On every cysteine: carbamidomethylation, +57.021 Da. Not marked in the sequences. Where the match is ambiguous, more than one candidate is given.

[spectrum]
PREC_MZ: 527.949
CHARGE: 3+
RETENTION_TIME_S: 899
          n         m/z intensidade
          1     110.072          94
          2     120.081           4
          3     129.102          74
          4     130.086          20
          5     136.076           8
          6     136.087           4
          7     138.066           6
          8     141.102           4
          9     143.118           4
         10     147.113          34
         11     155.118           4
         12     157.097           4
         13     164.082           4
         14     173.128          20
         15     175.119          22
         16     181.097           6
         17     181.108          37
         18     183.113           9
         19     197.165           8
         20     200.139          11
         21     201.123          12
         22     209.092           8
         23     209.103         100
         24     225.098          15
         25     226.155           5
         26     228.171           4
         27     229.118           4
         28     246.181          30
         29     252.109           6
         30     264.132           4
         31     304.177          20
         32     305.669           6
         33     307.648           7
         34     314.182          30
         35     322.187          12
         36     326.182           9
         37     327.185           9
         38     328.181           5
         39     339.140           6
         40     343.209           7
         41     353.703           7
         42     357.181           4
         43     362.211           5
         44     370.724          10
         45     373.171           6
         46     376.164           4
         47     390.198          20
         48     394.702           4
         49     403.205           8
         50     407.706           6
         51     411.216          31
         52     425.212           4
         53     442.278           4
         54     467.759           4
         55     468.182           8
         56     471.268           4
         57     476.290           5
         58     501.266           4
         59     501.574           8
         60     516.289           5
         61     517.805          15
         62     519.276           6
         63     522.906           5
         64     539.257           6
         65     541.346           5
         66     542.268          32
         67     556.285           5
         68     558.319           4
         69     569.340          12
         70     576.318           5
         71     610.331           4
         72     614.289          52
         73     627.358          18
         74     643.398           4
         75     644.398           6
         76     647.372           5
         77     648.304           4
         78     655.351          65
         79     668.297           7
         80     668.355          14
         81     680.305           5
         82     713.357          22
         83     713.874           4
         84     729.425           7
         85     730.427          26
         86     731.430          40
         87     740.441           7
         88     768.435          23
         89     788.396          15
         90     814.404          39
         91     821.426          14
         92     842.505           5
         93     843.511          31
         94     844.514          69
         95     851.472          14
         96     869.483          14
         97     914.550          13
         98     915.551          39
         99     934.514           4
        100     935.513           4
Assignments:
110.072  imm(H)
129.102  a2
655.351  b6
614.289  y5
814.404  y7
147.113  y1
542.268  b5
768.435  b7
713.357  y6
390.198  y3
130.086  y1-NH3
627.358  a6
869.483  b8
851.472  b8-H2O
468.182  SHNE internal
307.648  y5 2+
740.441  a7
373.171  y3-NH3
339.140  SHN internal
407.706  y7 2+
328.181  b6 2+
157.097  b2
264.132  y4 2+
425.212  TVSH internal
357.181  y6 2+
Putative peptide: GVNRDLITVSHNEK
Posterior probability: 0.99
PTMs: none
Molecular formula: C66H112N22O23
Cleavages seen: 9 of 13
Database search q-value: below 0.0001
From protein: Lipoprotein (VSAL_II0370, B6EQZ4)
Residues: 91-104
Protein's organism: Aliivibrio salmonicida
Observed mass: 1580.825 Da
Stretches of unproven order: G1-V2, N3-D5, N12-E13

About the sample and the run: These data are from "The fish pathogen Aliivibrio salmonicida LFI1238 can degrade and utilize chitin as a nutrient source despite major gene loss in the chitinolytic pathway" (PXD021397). Origin (species): Aliivibrio salmonicida LFI1238. Sample conditions: strain: LFI1238; medium: minimal medium with 1% beta-chitin as sole carbon source; time: mid-exponential phase. Proteins were proteolysed with trypsin. The instrument was Q Exactive, and the fragmentation method was HCD.